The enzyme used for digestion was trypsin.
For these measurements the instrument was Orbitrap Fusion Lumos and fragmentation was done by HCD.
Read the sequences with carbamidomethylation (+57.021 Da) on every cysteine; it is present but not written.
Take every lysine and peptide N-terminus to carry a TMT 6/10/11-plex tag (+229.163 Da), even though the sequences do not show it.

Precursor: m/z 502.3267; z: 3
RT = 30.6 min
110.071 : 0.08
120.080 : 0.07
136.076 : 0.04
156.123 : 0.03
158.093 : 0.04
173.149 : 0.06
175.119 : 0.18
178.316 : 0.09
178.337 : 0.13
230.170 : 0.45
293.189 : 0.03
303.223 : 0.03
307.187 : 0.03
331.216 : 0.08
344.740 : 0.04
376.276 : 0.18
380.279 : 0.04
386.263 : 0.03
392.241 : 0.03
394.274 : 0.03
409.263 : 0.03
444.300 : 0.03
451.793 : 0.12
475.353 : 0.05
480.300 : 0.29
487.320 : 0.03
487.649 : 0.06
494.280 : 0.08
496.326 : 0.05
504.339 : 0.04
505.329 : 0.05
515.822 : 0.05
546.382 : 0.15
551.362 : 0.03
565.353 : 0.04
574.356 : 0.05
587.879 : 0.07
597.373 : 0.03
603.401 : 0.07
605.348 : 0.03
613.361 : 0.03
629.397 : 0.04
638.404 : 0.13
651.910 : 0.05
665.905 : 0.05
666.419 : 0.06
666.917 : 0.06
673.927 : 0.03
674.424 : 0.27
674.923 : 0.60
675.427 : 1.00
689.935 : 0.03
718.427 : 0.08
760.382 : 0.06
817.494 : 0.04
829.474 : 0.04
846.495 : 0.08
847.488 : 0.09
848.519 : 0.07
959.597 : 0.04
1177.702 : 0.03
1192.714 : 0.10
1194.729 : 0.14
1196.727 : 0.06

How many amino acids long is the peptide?
8 residues long.

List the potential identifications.
TKVGDAVK
Confidence: 99%

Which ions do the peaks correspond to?
230.170 [tag ion], 303.223 [a1], 331.216 [b1], 344.740 [b2^2], 376.276 [y1], 394.274 [b3^2], 475.353 [y2], 480.300 [b5^2], 496.326 [precursor-H2O^3], 515.822 [b6^2], 546.382 [y3], 565.353 [b7^2], 587.879 [y7^2], 718.427 [y5], 817.494 [y6], 959.597 [b5]

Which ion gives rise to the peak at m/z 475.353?
The peak at m/z 475.353 is y2: the last 2 residues (VK), charge 1+.

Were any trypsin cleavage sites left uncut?
1 missed: after K2.

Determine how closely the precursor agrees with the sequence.
Compared with the calculated m/z (502.3270), the error amounts to -0.7 ppm.

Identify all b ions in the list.
b1, b2, b3, b5, b6 and b7.